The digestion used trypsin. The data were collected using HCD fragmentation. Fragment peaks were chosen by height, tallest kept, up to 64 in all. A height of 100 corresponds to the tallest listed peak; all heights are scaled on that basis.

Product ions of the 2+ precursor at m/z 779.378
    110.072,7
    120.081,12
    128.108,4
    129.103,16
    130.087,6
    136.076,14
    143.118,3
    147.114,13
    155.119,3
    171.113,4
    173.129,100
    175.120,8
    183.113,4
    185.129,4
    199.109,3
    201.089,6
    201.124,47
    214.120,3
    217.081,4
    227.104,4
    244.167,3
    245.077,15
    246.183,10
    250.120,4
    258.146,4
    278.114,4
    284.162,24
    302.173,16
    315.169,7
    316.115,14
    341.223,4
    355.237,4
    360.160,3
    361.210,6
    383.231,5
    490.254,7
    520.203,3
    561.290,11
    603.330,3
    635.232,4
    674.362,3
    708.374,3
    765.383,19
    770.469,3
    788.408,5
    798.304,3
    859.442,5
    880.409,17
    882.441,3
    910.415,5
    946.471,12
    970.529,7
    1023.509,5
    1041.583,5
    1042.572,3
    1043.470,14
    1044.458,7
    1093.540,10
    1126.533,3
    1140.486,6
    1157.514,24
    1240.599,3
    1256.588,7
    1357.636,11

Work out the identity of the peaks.
173.129,a2
201.124,b2
1157.514,y10
284.162,b3-H2O
765.383,y7
880.409,y8
302.173,b3
129.103,y1-H2O
245.077,internal-ED
136.076,imm(Y)
1043.470,y9
316.115,internal-AED
147.114,y1
120.081,imm(F)
561.290,y5
1357.636,y12
246.183,y2
490.254,y4
1256.588,y11
315.169,internal-TVN
201.089,internal-AE
130.087,y1-NH3
361.210,y3
1140.486,y10-NH3
383.231,b4-H2O
250.120,internal-NY-CO
217.081,internal-ED-CO
183.113,b2-H2O
278.114,internal-NY
214.120,internal-VN

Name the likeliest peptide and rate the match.
1) TVTVNYDGFAEDVK (0.99)